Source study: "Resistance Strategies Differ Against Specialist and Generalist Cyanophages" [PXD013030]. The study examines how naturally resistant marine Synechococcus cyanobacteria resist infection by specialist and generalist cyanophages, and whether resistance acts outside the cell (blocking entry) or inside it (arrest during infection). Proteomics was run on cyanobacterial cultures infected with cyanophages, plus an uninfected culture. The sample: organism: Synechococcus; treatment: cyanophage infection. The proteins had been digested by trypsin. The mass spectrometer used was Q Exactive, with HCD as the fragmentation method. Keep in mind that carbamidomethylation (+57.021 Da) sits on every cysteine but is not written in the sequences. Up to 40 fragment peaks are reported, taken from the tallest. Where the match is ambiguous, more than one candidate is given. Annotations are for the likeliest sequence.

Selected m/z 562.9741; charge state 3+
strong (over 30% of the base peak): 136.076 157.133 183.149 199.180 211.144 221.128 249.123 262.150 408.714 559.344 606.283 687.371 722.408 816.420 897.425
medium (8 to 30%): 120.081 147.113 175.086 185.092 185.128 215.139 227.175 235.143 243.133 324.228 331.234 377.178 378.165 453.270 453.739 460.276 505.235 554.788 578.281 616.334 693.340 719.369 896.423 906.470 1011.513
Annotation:
imm Y	136.076
a2	157.133
b2	185.128
y2	262.150
int(IPL)	324.228
y3	377.178
y7++	408.714
int(PLLE)	453.270
y4	505.235
y5	606.283
int(PLLEY)	616.334
int(PLLEYA)	687.371
y6	719.369
y7	816.420
What it could be: {"AIPLLEYAPITQN[Deamidated]SR": "98%"}
Chemical formula: C76H123N19O24 | Calculated monoisotopic mass: 1685.8988 Da | Precursor error: +1.0 ppm | Measured neutral mass: 1685.900 Da | Residues whose order the peaks leave open: A1-I2, P3-A8, S14-R15